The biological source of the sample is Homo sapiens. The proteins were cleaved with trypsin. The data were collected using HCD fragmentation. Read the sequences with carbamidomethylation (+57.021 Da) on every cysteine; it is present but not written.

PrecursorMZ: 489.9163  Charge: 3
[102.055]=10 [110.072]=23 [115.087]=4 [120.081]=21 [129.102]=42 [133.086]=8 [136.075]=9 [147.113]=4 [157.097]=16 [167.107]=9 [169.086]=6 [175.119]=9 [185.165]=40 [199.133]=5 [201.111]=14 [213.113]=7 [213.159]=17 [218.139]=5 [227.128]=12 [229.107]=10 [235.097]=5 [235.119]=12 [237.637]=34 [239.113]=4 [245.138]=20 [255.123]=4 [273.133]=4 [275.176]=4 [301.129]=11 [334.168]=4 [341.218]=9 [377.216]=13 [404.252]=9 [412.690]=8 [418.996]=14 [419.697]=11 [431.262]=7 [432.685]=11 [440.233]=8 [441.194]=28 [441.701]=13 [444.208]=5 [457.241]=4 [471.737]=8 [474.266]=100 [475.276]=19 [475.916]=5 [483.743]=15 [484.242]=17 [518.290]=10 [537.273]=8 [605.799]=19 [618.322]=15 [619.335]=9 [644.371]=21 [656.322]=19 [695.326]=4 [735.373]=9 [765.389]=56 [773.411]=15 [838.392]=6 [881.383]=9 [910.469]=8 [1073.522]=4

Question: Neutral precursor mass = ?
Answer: 1466.727 Da; that is (m/z − 1.00728) times 3.

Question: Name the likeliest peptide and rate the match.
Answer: (+43.01)-LTHYHEGLPTTR
Certainty: near certain

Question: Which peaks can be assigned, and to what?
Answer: y4 at 474.266, a1 at 129.102, y4²⁺ at 237.637, b7²⁺ at 441.194, imm. H at 110.072, y6 at 644.371, y10²⁺ at 605.799, y11²⁺ at 656.322, precursor-NH3³⁺ at 484.242, b1 at 157.097, y7 at 773.411, y3 at 377.216, int HY at 301.129, imm. E at 102.055, b7 at 881.383, y1 at 175.119, imm. Y at 136.075, y8 at 910.469, y9²⁺ at 537.273, b6²⁺ at 412.690, int HY-CO at 273.133, y4-NH3 at 457.241, b5 at 695.326, int TH at 239.113, y9 at 1073.522

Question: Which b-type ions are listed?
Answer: b1, b5, b6 and b7.

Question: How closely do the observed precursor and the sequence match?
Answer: Theoretical m/z 489.9162; mass error +0.3 ppm.

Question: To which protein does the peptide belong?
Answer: Procollagen-lysine,2-oxoglutarate 5-dioxygenase 1 (PLOD1, Q02809), residues 704 to 715.